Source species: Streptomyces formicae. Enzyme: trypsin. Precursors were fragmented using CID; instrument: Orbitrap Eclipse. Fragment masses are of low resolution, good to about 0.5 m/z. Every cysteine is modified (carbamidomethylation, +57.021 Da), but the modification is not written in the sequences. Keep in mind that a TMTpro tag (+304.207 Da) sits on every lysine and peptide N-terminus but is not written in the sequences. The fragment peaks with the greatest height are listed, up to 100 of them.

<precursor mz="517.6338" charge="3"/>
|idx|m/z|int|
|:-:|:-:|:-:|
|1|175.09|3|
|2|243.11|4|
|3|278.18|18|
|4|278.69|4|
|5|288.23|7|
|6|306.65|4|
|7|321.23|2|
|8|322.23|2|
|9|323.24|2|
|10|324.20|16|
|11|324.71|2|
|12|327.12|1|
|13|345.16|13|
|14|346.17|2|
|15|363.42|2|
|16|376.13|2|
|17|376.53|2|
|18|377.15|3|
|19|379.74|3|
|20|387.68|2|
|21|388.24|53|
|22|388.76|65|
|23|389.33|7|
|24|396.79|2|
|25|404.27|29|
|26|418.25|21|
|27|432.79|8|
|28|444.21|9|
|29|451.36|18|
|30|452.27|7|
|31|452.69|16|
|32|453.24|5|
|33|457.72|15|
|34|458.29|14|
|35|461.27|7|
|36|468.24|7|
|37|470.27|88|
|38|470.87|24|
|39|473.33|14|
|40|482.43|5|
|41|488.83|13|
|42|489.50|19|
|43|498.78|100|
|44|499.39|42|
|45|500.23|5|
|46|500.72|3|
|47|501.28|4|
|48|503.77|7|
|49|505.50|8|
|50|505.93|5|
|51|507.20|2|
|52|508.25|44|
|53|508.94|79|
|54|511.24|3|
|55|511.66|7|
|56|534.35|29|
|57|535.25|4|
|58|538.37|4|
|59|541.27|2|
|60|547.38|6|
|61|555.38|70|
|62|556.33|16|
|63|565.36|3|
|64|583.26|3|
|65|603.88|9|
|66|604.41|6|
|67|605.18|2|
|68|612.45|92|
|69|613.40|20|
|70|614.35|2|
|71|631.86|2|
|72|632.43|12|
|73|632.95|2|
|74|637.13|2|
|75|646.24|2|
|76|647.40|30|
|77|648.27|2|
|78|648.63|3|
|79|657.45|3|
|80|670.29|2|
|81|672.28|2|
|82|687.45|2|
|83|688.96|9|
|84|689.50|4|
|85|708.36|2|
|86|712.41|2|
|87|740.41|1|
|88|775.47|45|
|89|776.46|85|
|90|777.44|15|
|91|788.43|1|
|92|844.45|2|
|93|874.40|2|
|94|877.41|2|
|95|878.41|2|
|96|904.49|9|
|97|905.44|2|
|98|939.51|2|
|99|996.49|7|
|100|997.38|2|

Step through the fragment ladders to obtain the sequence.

Precursor at m/z 517.6338 and 3+, hence neutral mass 1549.880 Da.

y series | from C-terminus | start H2O + H+ (19.018):
y1 175.09: +156.07 = R
y2 288.23: +113.14 = L/I
y3 345.16: +56.93 = G
y4 458.29: +113.13 = L/I
y5 555.38: +97.09 = P
y6 612.45: +57.07 = G
y7 775.47: +163.02 = Y
y8 904.49: +129.02 = E
Last y -> MH+ (whole peptide): 646.40 = maybe R + W, after taking off the terminal +304.21; order not shown

Stepping through the b ions from the N-terminus, beginning from a proton (1.007):
b(n) 534.35: +533.34 = maybe D + N, or Q + T, after taking off the terminal +304.21; order not shown
b(n) 647.40: +113.05 = L/I
b(n) 776.46: +129.06 = E
b(n) 939.51: +163.05 = Y
b(n) 996.49: +56.98 = G

Partial sequence: <gap 533.34>LEYGPLGLR. L stands for leucine or isoleucine, which have the same mass.

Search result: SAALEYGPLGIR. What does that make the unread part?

533.34 = (tmtpro)-SAA (calculated 533.313)
Whole peptide: calculated 1549.879 Da, measured 1549.880.

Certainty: confident, 99%
Marked peaks: 175.09 is y(1) | 278.18 is y(5)^2 | 288.23 is y(2) | 324.20 is b(4)^2 | 345.16 is y(3) | 388.24 is y(7)^2 | 452.69 is y(8)^2 | 458.29 is y(4) | 470.27 is b(6)^2 | 498.78 is b(7)^2 | 534.35 is b(3) | 535.25 is b(3) isotope | 547.38 is b(8)^2 | 555.38 is y(5) | 556.33 is y(5) isotope | 603.88 is b(9)^2 | 612.45 is y(6) | 613.40 is y(6) isotope | 632.43 is b(10)^2 | 647.40 is b(4) | 648.27 is b(4) isotope | 688.96 is b(11)^2 | 775.47 is y(7) | 776.46 is b(5) | 777.44 is b(5) isotope | 904.49 is y(8) | 905.44 is y(8) isotope | 939.51 is b(6) | 996.49 is b(7) | 997.38 is b(7) isotope